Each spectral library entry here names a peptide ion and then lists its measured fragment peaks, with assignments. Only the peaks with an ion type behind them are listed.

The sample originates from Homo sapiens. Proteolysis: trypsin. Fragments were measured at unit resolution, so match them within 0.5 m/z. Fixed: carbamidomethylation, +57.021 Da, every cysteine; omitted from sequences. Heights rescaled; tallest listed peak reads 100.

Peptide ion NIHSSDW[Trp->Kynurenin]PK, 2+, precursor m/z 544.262
244.08 [6] y_2
347.20 [17] b_3-H2O
365.10 [10] b_3
430.64 [100] y_7++
434.31 [15] y_3
535.06 [93] prec-H2O++
619.15 [5] y_5-NH3
654.22 [26] b_6
723.31 [39] y_6
724.27 [10] y_6 isotope
842.28 [11] y_7-H2O
860.29 [77] y_7
861.38 [22] y_7 isotope
941.50 [6] b_8
Match confidence: 0.90

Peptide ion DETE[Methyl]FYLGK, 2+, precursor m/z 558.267
204.11 [3] y_2
217.07 [4] a_2
245.10 [9] b_2
317.25 [2] y_3
346.19 [3] b_3
436.23 [5] y_7++
471.19 [6] b_4-H2O
480.41 [9] y_4
489.23 [1] b_4
549.41 [100] prec-H2O++
627.38 [11] y_5
628.51 [3] y_5 isotope
636.25 [2] b_5
770.36 [6] y_6
771.25 [4] y_6 isotope
799.26 [3] b_6
871.49 [27] y_7
872.60 [10] y_7 isotope
894.43 [4] b_7-H2O
912.59 [4] b_7
913.49 [1] b_7 isotope
969.45 [1] b_8
Match confidence: 0.90